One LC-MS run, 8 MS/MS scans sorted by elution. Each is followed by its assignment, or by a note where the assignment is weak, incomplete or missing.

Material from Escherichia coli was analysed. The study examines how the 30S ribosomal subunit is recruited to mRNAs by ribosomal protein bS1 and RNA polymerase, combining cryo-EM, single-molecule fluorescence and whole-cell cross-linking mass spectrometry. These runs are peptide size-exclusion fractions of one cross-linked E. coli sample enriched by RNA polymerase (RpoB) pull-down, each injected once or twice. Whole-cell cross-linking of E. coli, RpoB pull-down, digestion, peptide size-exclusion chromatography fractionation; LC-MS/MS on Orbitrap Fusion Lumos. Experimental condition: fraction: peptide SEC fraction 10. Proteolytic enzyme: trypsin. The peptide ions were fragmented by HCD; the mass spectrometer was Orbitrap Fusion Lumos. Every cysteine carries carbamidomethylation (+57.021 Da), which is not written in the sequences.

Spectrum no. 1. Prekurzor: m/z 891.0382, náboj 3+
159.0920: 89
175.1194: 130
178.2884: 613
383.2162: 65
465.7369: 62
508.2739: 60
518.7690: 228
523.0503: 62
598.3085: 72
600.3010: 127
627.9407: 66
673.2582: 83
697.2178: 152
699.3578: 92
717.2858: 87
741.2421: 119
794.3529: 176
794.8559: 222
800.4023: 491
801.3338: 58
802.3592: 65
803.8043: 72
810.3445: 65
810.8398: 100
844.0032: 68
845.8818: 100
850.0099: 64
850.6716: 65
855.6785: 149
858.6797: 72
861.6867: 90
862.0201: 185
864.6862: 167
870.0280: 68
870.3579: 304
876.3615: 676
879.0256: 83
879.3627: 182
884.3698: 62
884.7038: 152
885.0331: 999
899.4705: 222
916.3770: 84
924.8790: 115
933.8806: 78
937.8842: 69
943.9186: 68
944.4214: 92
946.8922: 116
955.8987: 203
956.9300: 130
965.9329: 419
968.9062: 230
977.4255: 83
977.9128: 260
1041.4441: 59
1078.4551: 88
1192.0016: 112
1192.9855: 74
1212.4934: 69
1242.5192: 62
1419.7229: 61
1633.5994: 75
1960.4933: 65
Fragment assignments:
* 175.1194 = y(1)
* 383.2162 = y(3)
* 598.3085 = y(5)
* 699.3578 = y(6)
* 800.4023 = y(7)
* 899.4705 = y(8)
* 518.7690 = y(9)^2+
* 600.3010 = y(10)^2+
* 802.3592 = y(14)^2+
* 965.9329 = y(17)^2+
* 741.2421 = b(6)
* 956.9300 = y(17)-18^2+
* 885.0331 = parent-18^3+
* 159.0920 = immonium W
Shortlist:
1) WTDNAEPTEDSSDYHVTTSQHAR plus an aluminium ion in place of three protons (+23.958 Da), site not determined | toss-up

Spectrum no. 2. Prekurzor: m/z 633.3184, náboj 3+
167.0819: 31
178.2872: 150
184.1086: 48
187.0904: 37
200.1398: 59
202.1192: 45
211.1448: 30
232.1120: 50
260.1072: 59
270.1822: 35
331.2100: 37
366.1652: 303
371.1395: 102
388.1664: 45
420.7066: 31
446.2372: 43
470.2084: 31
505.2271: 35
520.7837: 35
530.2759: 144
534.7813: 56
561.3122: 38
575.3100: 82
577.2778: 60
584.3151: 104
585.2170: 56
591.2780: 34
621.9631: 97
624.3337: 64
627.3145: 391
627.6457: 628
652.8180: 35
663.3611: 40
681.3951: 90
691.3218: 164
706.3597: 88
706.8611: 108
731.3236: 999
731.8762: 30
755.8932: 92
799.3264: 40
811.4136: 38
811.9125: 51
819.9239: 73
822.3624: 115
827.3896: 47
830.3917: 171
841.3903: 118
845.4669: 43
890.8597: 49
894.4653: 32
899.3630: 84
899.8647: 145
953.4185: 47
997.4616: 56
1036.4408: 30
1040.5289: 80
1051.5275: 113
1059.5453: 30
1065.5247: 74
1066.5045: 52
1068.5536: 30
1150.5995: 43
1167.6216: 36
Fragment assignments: nothing assigned
Shortlist: no confident match

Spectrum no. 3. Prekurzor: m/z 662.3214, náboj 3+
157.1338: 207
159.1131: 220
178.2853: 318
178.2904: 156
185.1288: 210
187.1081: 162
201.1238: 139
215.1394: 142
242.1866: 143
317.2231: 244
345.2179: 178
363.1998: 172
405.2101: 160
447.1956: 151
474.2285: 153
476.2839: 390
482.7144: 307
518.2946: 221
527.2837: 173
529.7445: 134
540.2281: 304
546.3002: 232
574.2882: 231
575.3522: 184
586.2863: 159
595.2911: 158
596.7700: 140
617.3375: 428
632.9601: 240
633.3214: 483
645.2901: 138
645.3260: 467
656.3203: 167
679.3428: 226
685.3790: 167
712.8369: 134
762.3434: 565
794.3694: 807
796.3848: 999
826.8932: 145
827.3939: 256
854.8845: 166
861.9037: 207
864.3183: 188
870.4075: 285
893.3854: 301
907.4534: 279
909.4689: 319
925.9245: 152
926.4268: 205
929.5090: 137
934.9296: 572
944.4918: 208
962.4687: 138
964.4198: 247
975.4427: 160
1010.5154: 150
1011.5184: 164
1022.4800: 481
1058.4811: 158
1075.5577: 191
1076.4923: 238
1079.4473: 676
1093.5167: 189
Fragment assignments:
* 405.2101 = y(3)
* 518.2946 = y(4)
* 633.3214 = y(5)
* 796.3848 = y(6)
* 909.4689 = y(7)
* 1010.5154 = y(8)
* 242.1866 = b(2)
* 975.4427 = b(9)
* 1076.4923 = b(10)
* 595.2911 = b(11)^2+
* 712.8369 = y(12)-18^2+
* 794.3694 = b(8)-18
* 1058.4811 = b(10)-18
* 529.7445 = b(10)-18^2+
* 586.2863 = b(11)-18^2+
* 656.3203 = parent-18^3+
* 1011.5184 = y(8) isotope
Shortlist:
1) LKDGEDPGYTLYDLSE(me)R | long shot

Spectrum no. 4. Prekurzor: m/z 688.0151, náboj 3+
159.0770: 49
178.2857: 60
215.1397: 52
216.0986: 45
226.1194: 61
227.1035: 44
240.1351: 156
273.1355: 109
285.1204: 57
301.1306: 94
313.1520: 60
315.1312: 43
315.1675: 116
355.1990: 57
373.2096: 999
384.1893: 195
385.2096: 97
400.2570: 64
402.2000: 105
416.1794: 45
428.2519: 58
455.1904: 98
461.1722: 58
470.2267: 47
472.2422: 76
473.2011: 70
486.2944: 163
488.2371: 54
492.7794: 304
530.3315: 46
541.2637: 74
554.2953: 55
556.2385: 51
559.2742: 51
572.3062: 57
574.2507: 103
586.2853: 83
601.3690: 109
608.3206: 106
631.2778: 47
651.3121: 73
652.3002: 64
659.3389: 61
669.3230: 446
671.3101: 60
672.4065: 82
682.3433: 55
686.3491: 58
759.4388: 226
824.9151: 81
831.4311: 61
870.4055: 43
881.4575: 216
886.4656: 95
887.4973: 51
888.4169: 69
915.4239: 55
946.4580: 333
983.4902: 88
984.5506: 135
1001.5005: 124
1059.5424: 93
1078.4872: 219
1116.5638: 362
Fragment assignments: nothing assigned
Shortlist: unknown

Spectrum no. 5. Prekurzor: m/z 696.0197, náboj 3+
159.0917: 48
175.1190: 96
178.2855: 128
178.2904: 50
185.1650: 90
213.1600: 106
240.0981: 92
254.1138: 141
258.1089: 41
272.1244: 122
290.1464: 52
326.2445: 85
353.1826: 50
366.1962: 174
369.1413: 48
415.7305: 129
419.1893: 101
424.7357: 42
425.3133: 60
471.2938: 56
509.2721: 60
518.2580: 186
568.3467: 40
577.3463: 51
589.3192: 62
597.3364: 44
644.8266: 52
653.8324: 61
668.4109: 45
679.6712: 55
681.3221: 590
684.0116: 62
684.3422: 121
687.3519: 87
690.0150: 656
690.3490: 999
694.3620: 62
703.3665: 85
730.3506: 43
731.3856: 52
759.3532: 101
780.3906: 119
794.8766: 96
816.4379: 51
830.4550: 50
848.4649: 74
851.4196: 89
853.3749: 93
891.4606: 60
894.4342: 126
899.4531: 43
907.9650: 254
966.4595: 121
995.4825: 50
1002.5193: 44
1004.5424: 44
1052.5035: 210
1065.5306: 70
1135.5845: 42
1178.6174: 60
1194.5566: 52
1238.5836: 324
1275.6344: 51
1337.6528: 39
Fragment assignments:
* 175.1190 = y(1)
* 290.1464 = y(2)
* 419.1893 = y(3)
* 518.2580 = y(4)
* 681.3221 = y(5)
* 780.3906 = y(6)
* 894.4342 = y(7)
* 995.4825 = y(8)
* 1052.5035 = y(9)
* 1238.5836 = y(10)
* 1337.6528 = y(11)
* 794.8766 = y(13)^2+
* 851.4196 = y(14)^2+
* 907.9650 = y(15)^2+
* 272.1244 = b(2)
* 848.4649 = b(7)
* 424.7357 = b(7)^2+
* 653.8324 = b(11)^2+
* 703.3665 = b(12)^2+
* 899.4531 = y(15)-17^2+
* 254.1138 = b(2)-18
* 731.3856 = b(6)-18
* 366.1962 = b(6)-18^2+
* 830.4550 = b(7)-18
* 415.7305 = b(7)-18^2+
* 644.8266 = b(11)-18^2+
* 694.3620 = b(12)-18^2+
* 690.0150 = parent-18^3+
* 690.3490 = parent-17^3+
* 159.0917 = immonium W
Shortlist:
1) E(me)QLLNHVWGTNVYVEDR | very likely
Modified residues: methylation on E1 | Molecular formula: C93H140N26O29 | Calculated mass: 2085.0280 Da | Precursor mass error: +4.5 ppm | Intensity explained: 69% | Backbone bonds with an ion: 14 of 16

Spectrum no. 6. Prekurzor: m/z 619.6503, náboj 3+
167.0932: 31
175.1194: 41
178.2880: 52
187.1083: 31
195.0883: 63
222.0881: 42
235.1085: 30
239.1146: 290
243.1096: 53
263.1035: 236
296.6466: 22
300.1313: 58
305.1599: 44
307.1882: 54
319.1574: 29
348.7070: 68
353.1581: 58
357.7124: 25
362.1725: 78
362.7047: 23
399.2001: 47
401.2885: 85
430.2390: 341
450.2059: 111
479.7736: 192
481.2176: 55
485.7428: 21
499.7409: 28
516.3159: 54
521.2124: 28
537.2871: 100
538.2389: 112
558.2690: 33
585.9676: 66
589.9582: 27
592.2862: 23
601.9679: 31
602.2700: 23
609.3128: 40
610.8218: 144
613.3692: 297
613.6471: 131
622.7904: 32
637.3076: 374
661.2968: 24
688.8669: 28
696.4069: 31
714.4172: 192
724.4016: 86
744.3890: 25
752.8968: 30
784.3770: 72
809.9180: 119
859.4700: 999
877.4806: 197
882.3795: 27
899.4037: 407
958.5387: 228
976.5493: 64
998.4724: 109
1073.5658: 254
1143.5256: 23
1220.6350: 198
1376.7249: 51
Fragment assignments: nothing assigned
Shortlist: not identified

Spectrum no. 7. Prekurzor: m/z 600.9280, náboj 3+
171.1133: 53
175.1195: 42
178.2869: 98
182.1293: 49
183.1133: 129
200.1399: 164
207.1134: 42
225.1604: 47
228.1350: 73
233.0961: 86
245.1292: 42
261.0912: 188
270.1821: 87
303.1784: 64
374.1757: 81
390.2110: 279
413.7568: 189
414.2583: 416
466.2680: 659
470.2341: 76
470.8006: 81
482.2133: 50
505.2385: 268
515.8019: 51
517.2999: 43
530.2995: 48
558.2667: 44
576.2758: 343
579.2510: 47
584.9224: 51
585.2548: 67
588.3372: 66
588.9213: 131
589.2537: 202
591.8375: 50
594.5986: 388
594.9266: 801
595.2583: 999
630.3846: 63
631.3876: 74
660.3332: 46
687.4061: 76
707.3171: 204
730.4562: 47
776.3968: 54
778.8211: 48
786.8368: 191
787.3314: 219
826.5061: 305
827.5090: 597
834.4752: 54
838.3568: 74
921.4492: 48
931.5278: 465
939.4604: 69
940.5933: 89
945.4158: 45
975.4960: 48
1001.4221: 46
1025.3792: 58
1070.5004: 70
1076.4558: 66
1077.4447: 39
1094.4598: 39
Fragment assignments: nothing assigned
Shortlist: none found

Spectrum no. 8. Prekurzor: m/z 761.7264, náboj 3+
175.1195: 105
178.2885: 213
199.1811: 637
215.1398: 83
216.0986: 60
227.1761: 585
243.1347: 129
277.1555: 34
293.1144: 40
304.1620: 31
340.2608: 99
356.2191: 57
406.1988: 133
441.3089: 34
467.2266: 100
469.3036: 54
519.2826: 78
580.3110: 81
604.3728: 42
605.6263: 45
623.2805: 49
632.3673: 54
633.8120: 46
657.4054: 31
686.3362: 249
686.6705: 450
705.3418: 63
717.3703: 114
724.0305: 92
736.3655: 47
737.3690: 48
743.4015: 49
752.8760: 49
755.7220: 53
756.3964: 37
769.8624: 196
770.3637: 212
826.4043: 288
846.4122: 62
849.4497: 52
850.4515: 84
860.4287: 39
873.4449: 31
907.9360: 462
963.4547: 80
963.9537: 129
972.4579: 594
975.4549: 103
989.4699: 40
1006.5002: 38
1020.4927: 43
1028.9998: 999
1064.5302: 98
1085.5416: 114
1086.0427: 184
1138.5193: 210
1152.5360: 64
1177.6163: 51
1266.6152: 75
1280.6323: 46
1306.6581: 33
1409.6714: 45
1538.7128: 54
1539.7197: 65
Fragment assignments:
* 175.1195 = y(1)
* 304.1620 = y(2)
* 467.2266 = y(3)
* 580.3110 = y(4)
* 717.3703 = y(5)
* 846.4122 = y(6)
* 975.4549 = y(7)
* 1138.5193 = y(8)
* 1266.6152 = y(9)
* 633.8120 = y(9)^2+
* 1409.6714 = y(10)
* 705.3418 = y(10)^2+
* 1538.7128 = y(11)
* 769.8624 = y(11)^2+
* 826.4043 = y(12)^2+
* 907.9360 = y(13)^2+
* 972.4579 = y(14)^2+
* 1028.9998 = y(15)^2+
* 686.3362 = y(15)^3+
* 1085.5416 = y(16)^2+
* 724.0305 = y(16)^3+
* 227.1761 = b(2)
* 340.2608 = b(3)
* 469.3036 = b(4)
* 632.3673 = b(5)
* 963.4547 = y(14)-18^2+
* 1020.4927 = y(15)-17^2+
* 199.1811 = a(2)
* 441.3089 = a(4)
* 604.3728 = a(5)
* 755.7220 = parent-18^3+
* 215.1398 = int(LE-28)
* 243.1347 = int(LE)
* 277.1555 = int(YL)
* 293.1144 = int(EY)
* 356.2191 = int(LLE)
* 406.1988 = int(LEY)
* 519.2826 = int(LLEY)
* 686.6705 = y(15)^3+ isotope
* 770.3637 = y(11)^2+ isotope
* 963.9537 = y(14)-18^2+ isotope
* 1086.0427 = y(16)^2+ isotope
* 1539.7197 = y(11) isotope
Shortlist:
1) LLLEYLEE(me)KYEEHLYER | very likely
Modified residues: methylation on E8 | Molecular formula: C106H159N23O33 | Calculated mass: 2282.1471 Da | Precursor mass error: +4.5 ppm | Intensity explained: 86% | Backbone bonds with an ion: 16 of 16